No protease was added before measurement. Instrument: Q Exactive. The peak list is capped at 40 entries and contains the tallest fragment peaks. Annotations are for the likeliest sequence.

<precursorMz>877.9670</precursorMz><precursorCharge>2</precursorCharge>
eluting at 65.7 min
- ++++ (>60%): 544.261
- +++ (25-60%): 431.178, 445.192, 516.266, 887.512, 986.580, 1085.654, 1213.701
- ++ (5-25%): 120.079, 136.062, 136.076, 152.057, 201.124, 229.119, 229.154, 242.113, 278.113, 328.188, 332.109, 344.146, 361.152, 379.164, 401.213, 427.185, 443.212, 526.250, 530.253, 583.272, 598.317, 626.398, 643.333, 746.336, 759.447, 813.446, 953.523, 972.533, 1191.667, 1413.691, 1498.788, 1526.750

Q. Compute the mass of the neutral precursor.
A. (m/z − 1.00728) × 2 = 1753.919 Da.

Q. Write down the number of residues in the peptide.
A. Number of residues: 14.

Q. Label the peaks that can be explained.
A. 229.154 -> y2 +PL | 759.447 -> y6 | 887.512 -> y7 +Q | 986.580 -> y8 +V | 1085.654 -> y9 +V | 1213.701 -> y10 +Q | 278.113 -> b2 +YN | 379.164 -> b3 +T | 1413.691 -> b11 | 1526.750 -> b12 +L | 361.152 -> b3-H2O | 1498.788 -> a12 | 120.079 -> F immonium | 136.076 -> Y immonium

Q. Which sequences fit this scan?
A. {"YNTYQVVQFNRLPL": "very high"}

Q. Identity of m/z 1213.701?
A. That peak, m/z 1213.701, is y10: the last 10 residues (QVVQFNRLPL), charge 1+.